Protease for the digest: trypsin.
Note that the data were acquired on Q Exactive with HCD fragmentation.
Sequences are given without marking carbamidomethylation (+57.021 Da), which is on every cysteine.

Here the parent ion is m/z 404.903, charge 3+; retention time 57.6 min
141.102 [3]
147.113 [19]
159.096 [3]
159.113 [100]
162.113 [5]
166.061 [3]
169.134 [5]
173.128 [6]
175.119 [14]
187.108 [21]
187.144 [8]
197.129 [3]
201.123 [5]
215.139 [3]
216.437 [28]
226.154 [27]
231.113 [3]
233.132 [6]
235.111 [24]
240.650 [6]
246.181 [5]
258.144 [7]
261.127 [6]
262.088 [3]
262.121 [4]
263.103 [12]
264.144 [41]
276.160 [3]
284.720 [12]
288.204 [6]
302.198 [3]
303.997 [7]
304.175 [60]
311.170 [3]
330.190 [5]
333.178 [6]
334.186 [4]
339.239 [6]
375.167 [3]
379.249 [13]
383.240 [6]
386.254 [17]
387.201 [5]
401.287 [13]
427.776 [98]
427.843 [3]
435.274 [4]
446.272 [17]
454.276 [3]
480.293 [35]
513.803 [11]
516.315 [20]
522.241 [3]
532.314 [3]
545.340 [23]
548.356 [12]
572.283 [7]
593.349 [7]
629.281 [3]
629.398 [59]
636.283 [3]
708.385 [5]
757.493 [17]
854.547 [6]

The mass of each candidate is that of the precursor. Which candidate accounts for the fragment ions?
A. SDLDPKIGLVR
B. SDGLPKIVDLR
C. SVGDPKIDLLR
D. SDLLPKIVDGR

Option C: SVGDPKIDLLR. Totals of matched b and y ions: 1 for A, 2 for B, 11 for C and 1 for D.

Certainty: 99%
Fragment assignments:
* 159.113 = a2
* 175.119 = y1
* 187.108 = b2
* 226.154 = internal PK
* 288.204 = y2
* 339.239 = internal PKI
* 379.249 = y6^2+
* 401.287 = y3
* 427.776 = y7^2+
* 513.803 = y9^2+
* 516.315 = y4
* 629.398 = y5
* 757.493 = y6
* 854.547 = y7
Another precursor seems to contribute: M[Oxidation]LNFNVPHVK (3+), giving y1 147.113, y2 246.181, b2 261.127, b3 375.167, y3 383.240, y4 480.293, b4 522.241, b5 636.283